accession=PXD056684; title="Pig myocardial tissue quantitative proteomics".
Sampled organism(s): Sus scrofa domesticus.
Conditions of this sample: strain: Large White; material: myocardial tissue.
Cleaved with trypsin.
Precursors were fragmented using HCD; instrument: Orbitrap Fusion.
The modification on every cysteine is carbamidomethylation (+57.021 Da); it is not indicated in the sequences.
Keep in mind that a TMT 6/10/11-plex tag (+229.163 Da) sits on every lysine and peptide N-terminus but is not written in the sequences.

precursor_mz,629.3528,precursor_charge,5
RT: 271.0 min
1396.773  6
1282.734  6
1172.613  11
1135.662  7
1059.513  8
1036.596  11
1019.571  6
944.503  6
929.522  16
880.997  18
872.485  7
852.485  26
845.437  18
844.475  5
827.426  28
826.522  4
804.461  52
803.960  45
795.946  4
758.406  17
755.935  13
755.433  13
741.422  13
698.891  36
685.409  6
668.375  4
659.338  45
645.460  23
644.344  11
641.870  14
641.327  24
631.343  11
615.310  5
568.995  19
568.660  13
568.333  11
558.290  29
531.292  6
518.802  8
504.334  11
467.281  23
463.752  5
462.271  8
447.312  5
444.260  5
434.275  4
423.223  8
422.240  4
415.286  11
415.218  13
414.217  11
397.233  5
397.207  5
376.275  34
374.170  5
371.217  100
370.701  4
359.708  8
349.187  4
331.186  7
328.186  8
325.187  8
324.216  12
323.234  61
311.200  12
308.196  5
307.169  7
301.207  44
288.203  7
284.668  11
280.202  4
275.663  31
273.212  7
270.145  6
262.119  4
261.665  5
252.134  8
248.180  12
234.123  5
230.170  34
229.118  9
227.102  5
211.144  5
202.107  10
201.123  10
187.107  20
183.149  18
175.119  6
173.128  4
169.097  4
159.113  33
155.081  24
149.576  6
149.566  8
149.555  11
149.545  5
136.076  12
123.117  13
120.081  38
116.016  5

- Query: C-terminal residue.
  Lysine, written K.

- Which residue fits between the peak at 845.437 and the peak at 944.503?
  Gap 99.066: valine (V), residue mass 99.068.

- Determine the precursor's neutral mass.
  3141.728 Da; that is (m/z − 1.00728) times 5.

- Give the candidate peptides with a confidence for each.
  {"APCTVSVLDIPGPPINFVFEDIRK": 0.99}

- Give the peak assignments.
  376.275 = y1 | 645.460 = y3 | 323.234 = y3^2 | 1036.596 = y6 | 518.802 = y6^2 | 1135.662 = y7 | 568.333 = y7^2 | 1282.734 = y8 | 641.870 = y8^2 | 1396.773 = y9 | 698.891 = y9^2 | 755.433 = y10^2 | 803.960 = y11^2 | 852.485 = y12^2 | 568.660 = y12^3 | 880.997 = y13^2 | 929.522 = y14^2 | 301.207 = b1 | 558.290 = b3 | 659.338 = b4 | 758.406 = b5 | 845.437 = b6 | 944.503 = b7 | 1172.613 = b9 | 1019.571 = y6-NH3 | 872.485 = y13-NH3^2 | 641.327 = b4-H2O | 827.426 = b6-H2O | 273.212 = a1 | 631.343 = a4 | 155.081 = internal-PG | 159.113 = internal-VS-CO | 169.097 = internal-VS-H2O | 173.128 = internal-TV-CO | 183.149 = internal-IP-CO | 187.107 = internal-VS | 201.123 = internal-TV | 211.144 = internal-IP | 229.118 = internal-LD | 234.123 = internal-NF-CO | 252.134 = internal-PGP | 262.119 = internal-NF | 308.196 = internal-PPI | 325.187 = internal-PIN | 328.186 = internal-VLD | 349.187 = internal-PGPP | 415.218 = internal-SVLD | 422.240 = internal-PPIN | 462.271 = internal-PGPPI | 668.375 = internal-PPINFV | 120.081 = imm F | 230.170 = whole tag | 568.995 = y12^3 iso1 | 755.935 = y10^2 iso1 | 804.461 = y11^2 iso1

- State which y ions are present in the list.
  y1, y3, y6, y7, y8, y9, y10, y11, y12, y13 and y14.

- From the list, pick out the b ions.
  b1, b3, b4, b5, b6, b7 and b9.